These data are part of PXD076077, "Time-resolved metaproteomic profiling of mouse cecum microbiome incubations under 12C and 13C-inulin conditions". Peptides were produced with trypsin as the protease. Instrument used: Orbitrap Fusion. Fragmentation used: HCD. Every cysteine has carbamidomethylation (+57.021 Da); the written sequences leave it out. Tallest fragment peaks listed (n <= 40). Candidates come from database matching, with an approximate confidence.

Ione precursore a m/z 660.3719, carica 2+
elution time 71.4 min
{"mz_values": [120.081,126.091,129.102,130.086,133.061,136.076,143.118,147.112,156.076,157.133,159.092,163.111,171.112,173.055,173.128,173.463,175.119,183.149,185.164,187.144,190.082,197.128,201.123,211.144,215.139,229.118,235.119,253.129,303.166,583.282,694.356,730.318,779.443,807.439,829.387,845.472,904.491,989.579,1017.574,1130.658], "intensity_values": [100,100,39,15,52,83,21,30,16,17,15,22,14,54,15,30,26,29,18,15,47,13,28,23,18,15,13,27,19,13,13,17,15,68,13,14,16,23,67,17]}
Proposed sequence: LPPGPTPFPIIGN [99%]
Chemical formula: C64H98N14O16
Matched intensity: 47%
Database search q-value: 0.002
Explained peaks: 133.06: y1, 190.08: y2, 303.17: y3, 211.14: b2, 807.44: b8, 904.49: b9, 1017.57: b10, 1130.66: b11, 173.06: y2-NH3, 183.15: a2, 779.44: a8, 989.58: a10, 143.12: internal IG-CO, 171.11: internal IG, 120.08: imm(F)